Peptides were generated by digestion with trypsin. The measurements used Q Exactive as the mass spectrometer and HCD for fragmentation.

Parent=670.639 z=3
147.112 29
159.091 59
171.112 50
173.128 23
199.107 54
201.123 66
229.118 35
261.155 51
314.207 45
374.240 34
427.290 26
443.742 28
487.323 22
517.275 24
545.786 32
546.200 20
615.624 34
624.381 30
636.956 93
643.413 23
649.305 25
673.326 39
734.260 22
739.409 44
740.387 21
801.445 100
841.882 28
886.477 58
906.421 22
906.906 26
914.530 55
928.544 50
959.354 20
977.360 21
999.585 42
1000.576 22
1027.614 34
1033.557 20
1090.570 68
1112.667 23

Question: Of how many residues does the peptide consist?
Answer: Its length is 17 residues.

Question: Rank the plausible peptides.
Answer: TPEGM[Oxidation]DSWGFFDHLLNK
Probability correct: 99%

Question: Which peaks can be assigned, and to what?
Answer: 636.956 [y16^3+] | 1090.570 [y9] | 159.091 [imm(W)] | 886.477 [y7] | 199.107 [b2] | 261.155 [y2] | 171.112 [a2] | 739.409 [y6] | 374.240 [y3] | 545.786 [y9^2+] | 624.381 [y5] | 147.112 [y1] | 841.882 [y14^2+] | 443.742 [y7^2+] | 649.305 [precursor-64^3+] | 517.275 [y8^2+] | 487.323 [y4] | 734.260 [b7] | 977.360 [b9] | 959.354 [b9-18]